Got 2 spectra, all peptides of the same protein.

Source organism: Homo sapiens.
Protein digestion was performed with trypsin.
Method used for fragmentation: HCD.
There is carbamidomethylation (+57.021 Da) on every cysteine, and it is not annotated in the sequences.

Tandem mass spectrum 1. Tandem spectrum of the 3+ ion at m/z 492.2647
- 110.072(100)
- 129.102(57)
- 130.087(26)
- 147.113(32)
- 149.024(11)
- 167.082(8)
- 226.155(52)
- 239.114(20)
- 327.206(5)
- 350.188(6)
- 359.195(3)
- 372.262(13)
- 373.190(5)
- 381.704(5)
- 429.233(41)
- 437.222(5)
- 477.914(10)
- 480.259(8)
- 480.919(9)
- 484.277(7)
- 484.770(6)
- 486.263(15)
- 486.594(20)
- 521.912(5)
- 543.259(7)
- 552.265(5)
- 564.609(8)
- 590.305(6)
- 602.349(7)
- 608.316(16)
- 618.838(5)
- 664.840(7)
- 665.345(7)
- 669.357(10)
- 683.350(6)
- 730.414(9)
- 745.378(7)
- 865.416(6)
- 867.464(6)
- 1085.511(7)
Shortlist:
* HTLQQHQETPKK	0.99
Annotation: imm(H) = 110.072 | y1-H2O = 129.102 | y1-NH3 = 130.087 | y1 = 147.113 | int. PK = 226.155 | b2 = 239.114 | int. TPK = 327.206 | y3 = 372.262 | b6++ = 373.190 | b7++ = 437.222 | b4 = 480.259 | precursor-H2O+++ = 486.263 | precursor-NH3+++ = 486.594 | b9-H2O++ = 543.259 | b9++ = 552.265 | b5-H2O = 590.305 | y5 = 602.349 | b5 = 608.316 | y10++ = 618.838 | b11++ = 664.840 | b11++ iso1 = 665.345 | y11++ = 669.357 | y6 = 730.414 | b6 = 745.378 | y7 = 867.464 | b9-H2O = 1085.511

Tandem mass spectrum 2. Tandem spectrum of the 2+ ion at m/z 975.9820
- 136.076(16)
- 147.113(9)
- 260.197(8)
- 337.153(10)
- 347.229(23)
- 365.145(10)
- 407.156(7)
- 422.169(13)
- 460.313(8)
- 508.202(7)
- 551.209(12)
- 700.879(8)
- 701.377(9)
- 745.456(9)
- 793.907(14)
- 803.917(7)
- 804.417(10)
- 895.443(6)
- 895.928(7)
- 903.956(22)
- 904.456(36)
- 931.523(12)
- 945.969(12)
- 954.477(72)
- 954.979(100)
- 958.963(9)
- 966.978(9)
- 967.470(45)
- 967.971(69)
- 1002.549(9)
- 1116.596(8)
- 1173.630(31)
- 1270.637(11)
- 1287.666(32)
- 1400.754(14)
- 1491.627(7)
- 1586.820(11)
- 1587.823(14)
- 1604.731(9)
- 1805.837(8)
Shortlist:
* [+43.0058]-TGYGELNGNAGEREISLK	0.99
Annotation: imm(Y) = 136.076 | y1 = 147.113 | y2 = 260.197 | a3 = 337.153 | y3 = 347.229 | b3 = 365.145 | int. GYGE = 407.156 | b4 = 422.169 | y4 = 460.313 | b5 = 551.209 | y13++ = 700.879 | y13++ iso1 = 701.377 | y6 = 745.456 | y15++ = 793.907 | y17-NH3++ = 895.443 | y17++ = 903.956 | y17++ iso1 = 904.456 | y8 = 931.523 | precursor-H2O++ = 966.978 | precursor-NH3++ = 967.470 | precursor-NH3++ iso1 = 967.971 | y9 = 1002.549 | y10 = 1116.596 | y11 = 1173.630 | y12-NH3 = 1270.637 | y12 = 1287.666 | y13 = 1400.754 | b14 = 1491.627 | y15 = 1586.820 | y15 iso1 = 1587.823 | b15 = 1604.731

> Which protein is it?
FMR1-interacting protein NUFIP2 (NUFIP2, Q7Z417).

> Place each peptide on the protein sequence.
HTLQQHQETPKK (79-90), TGYGELNGNAGEREISLK (92-109).

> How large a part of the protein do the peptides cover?
30 out of 695 residues (4%).